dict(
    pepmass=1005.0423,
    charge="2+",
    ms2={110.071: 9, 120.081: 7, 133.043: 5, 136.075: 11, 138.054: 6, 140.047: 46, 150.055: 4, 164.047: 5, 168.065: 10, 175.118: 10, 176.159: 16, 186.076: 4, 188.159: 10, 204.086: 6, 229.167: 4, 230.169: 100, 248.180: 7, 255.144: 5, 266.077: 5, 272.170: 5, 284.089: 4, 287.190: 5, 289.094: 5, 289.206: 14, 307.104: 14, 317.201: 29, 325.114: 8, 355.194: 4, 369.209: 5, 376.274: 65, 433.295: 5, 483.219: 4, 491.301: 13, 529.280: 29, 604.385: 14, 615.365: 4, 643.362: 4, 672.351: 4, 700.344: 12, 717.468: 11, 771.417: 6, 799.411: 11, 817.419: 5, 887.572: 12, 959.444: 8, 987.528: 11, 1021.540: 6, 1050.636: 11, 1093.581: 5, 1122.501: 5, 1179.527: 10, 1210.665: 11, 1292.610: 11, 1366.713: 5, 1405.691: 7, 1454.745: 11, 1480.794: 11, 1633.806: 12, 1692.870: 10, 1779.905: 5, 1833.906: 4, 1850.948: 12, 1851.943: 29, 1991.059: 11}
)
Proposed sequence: [+229.1629]-SPDGNVC[+57.0215]YGLILDK[+229.1629] (prob. 99%)
PTMs: a TMT 6/10/11-plex tag on the N-terminus, carbamidomethylation on C7 and a TMT 6/10/11-plex tag on K14; Calculated monoisotopic mass: 2008.0705 Da; Mass error: -0.2 ppm; Explained intensity: 57%; Cleavages seen: 11 of 13; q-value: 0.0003; From protein: Macrophage mannose receptor 1-like (NEMVEDRAFT_v1g238062, A7RGE1); Location: 1092-1105; Protein's organism: Nematostella vectensis; Observed mass: 2008.070 Da
Ion assignments: 133.043 (imm(C(cam))) | 136.075 (imm(Y)) | 230.169 (tag ion) | 289.206 (a1) | 317.201 (b1) | 376.274 (y1) | 483.219 (int PDGNV) | 491.301 (y2) | 529.280 (b3) | 604.385 (y3) | 672.351 (a5) | 700.344 (b5) | 717.468 (y4) | 771.417 (a6) | 799.411 (b6) | 887.572 (y6) | 959.444 (b7) | 1050.636 (y7) | 1122.501 (b8) | 1179.527 (b9) | 1210.665 (y8) | 1292.610 (b10) | 1405.691 (b11) | 1480.794 (y11) | 1633.806 (b13) | 1692.870 (y13)

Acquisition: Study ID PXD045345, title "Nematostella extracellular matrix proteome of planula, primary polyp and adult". Sample: Nematostella vectensis. Conditions of this sample: material: decellularized mesoglea (extracellular matrix). Proteolysis: trypsin. MS used: Q Exactive.